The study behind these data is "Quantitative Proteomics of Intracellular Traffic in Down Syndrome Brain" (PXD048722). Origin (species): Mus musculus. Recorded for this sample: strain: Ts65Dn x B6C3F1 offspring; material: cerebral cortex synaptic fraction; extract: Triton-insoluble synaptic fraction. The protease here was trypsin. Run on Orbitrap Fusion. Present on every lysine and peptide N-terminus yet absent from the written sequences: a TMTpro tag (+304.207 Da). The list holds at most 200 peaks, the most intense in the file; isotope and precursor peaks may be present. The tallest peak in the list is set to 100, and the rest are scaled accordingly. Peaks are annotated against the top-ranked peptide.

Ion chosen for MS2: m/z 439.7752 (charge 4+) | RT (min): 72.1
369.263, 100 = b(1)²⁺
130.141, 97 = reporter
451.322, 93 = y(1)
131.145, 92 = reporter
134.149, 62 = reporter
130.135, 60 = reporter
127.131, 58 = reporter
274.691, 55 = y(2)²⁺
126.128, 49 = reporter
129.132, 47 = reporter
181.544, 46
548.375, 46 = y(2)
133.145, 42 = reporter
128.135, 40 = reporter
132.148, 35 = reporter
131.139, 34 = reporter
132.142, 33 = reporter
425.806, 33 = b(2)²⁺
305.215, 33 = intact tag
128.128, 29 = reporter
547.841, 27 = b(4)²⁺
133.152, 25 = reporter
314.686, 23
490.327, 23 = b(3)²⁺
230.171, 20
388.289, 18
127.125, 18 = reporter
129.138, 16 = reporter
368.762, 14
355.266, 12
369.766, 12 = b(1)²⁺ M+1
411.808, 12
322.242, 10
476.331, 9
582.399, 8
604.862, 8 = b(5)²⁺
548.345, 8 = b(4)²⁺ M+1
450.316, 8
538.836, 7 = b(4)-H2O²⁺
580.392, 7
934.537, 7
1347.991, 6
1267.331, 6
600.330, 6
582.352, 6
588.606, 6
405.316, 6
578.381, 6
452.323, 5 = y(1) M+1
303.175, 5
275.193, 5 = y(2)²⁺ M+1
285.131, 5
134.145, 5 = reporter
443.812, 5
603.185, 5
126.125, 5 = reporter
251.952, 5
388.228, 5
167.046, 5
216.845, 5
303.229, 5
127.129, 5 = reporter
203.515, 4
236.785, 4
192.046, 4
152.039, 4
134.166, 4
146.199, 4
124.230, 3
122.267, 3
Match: KLEDNPK
Certainty: 99%
Alternatives: none found
Modified residues: only the fixed ones; Formula: C60[13C]21H137N13[15N]6O22; Calculated mass: 1755.0712 Da; Bonds covered: 6 of 6; Protein match: Elongation factor 1-alpha 2 (Eef1a2, P62631); Protein positions: 386-392; Precursor neutral mass: 1755.072 Da; Residues whose order the peaks leave open: none